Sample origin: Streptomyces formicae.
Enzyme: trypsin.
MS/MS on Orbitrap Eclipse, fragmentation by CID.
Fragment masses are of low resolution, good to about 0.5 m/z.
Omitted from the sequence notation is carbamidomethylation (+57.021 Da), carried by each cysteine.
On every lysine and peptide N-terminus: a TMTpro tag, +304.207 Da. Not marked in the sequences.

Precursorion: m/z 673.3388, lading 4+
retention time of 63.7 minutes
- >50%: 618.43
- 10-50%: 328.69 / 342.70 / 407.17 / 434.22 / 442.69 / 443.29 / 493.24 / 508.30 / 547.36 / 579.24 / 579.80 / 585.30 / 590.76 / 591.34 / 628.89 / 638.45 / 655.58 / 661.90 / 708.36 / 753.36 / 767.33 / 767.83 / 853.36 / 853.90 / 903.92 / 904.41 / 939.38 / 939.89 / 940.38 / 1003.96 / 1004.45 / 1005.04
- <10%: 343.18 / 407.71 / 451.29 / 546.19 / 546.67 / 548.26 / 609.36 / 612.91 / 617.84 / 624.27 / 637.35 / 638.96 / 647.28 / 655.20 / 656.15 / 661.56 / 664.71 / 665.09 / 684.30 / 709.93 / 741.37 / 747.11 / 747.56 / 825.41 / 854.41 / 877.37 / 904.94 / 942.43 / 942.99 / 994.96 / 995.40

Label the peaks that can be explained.
342.70 -> b3(2+), 434.22 -> b1, 451.29 -> y3, 493.24 -> b6(2+), 508.30 -> y4, 547.36 -> b2, 548.26 -> b2+i, 637.35 -> y5, 684.30 -> b3, 708.36 -> y6, 709.93 -> y12(2+), 753.36 -> y20(3+), 767.83 -> y13(2+), 853.90 -> y15(2+), 904.41 -> y16(2+), 939.89 -> y17(2+), 942.43 -> b14(2+), 1004.45 -> y18(2+)

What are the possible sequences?
EIHEATGDDRTPEQVAEGYLR
Match probability: 0.99